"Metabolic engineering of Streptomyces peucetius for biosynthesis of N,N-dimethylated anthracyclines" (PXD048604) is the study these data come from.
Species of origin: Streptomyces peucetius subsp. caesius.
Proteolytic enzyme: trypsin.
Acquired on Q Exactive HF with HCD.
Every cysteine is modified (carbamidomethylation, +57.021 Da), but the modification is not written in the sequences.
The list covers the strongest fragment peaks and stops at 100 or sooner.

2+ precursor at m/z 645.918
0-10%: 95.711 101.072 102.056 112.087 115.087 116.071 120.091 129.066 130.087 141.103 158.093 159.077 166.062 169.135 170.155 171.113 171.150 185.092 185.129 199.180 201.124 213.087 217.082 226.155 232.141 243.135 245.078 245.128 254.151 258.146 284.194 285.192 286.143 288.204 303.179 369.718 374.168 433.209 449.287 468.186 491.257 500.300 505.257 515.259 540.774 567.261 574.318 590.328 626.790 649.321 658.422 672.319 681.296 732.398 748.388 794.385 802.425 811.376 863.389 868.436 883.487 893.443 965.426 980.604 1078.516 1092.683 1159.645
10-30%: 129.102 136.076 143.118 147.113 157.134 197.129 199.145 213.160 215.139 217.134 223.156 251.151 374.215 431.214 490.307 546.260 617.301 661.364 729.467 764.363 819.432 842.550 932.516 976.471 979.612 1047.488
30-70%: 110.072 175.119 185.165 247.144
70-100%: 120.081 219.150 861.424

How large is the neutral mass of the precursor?
With 1.00728 as the proton mass, (m/z − 1.00728) × 2 = 1289.821 Da.

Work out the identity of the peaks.
y1 +R 175.119
y5 658.422
y6 +A 729.467
y7 +L 842.550
y8 +H 979.612
y8++ 490.307
y9 +L 1092.683
b2 +VV 199.145
b4 +LH 449.287
y1-NH3 158.093
a2 171.150
imm E 102.056
imm H 110.072
imm R-NH3 112.087

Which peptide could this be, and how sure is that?
VVLHLALELKR - confident, 99%